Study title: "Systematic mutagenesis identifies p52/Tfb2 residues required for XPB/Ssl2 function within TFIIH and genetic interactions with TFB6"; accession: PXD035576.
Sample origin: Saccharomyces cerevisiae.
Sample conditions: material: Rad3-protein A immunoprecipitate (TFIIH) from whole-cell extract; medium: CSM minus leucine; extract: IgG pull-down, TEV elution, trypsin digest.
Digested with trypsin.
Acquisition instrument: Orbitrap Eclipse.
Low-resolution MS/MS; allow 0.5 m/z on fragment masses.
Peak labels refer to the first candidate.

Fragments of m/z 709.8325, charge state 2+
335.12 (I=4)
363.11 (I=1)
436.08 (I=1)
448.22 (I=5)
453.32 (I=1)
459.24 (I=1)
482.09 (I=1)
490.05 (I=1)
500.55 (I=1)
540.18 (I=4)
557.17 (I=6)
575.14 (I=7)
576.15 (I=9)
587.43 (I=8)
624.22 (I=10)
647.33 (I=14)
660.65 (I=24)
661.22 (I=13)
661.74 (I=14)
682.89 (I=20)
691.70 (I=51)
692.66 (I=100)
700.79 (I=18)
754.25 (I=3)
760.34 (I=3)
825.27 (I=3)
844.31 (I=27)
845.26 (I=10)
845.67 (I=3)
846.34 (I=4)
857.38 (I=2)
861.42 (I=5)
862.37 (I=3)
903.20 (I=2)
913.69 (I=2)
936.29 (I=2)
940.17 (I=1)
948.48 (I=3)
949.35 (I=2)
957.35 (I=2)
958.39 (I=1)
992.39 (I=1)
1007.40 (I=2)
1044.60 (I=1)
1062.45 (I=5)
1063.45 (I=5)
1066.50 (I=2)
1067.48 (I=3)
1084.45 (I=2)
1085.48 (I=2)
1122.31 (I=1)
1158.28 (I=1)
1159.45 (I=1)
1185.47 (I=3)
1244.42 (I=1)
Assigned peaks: {"844.31": "y7", "575.14": "b5", "557.17": "b5-H2O", "700.79": "p-H2O(2+)", "845.26": "y7 13C"}
Peptide call: MENSLPSIENER
Posterior probability: 0.98
Modifications: none
Calculated monoisotopic mass: 1417.6507 Da
From protein: COPII coat assembly protein SEC16 (SEC16, P48415)
Species: Saccharomyces cerevisiae